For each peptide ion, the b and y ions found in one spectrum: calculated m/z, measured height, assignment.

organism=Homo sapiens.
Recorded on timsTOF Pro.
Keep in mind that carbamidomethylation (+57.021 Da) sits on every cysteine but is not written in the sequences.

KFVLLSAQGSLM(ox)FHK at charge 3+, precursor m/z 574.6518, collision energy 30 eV
346.183 / 81 y5^2
375.239 / 70 b3
488.323 / 67 b4
561.274 / 81 y10^2
578.276 / 80 y4
601.407 / 100 b5
688.439 / 36 b6
691.360 / 58 y5
759.476 / 36 b7
778.392 / 16 y6
835.413 / 17 y7
887.535 / 94 b8
963.472 / 42 y8
1144.672 / 66 b11

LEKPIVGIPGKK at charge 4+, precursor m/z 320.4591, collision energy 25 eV
275.208 / 100 y2
332.229 / 89 y3
371.229 / 38 b3
429.282 / 64 y4
468.282 / 89 b4
581.366 / 26 b5
698.456 / 68 y7

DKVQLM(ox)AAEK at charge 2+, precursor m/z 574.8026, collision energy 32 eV
244.129 / 62 b2
276.155 / 42 y2
343.198 / 100 b3
418.230 / 20 y4
471.256 / 52 b4
565.265 / 29 y5
584.340 / 13 b5
678.349 / 63 y6
731.376 / 14 b6
802.413 / 23 b7
806.408 / 33 y7
873.450 / 14 b8
905.476 / 51 y8
1002.492 / 49 b9